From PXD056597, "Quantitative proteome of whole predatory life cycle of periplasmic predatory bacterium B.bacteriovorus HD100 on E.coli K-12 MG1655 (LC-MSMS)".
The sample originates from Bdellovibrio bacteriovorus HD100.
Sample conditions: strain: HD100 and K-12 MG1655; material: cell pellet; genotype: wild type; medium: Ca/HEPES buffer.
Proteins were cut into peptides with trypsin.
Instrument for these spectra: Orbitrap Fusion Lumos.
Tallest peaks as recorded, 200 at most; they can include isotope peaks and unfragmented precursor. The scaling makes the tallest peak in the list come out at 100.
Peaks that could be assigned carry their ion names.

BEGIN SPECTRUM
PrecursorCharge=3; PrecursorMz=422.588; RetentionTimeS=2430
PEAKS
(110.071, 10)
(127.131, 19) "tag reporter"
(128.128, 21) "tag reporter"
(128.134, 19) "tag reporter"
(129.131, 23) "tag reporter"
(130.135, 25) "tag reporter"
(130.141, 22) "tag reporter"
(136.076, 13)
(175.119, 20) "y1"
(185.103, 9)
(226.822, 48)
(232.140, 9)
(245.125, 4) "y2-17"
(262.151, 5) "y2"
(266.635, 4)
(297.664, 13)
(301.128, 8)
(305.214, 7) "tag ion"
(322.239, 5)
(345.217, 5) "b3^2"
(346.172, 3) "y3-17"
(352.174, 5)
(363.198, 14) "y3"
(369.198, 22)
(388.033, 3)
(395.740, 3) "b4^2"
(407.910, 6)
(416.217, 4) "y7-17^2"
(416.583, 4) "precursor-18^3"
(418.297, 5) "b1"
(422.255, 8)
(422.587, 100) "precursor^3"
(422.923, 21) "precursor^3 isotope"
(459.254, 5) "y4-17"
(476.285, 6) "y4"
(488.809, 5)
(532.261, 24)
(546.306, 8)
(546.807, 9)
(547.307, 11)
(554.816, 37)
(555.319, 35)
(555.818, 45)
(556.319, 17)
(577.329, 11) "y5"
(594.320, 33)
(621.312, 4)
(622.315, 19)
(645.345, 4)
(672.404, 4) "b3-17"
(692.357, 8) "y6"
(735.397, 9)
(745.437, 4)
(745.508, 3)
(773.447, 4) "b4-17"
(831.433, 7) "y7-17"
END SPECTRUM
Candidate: (+304.21)-LRDTITSR
Certainty: 99%
Alternatives: nothing close
Elemental formula: C47[13C]7H97N15[15N]2O17 | Backbone bonds with an ion: 7 of 7 | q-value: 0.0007 | Protein: EcxA zinc-binding domain-containing protein (Bd0607, Q6MQ74) | Organism: Bdellovibrio bacteriovorus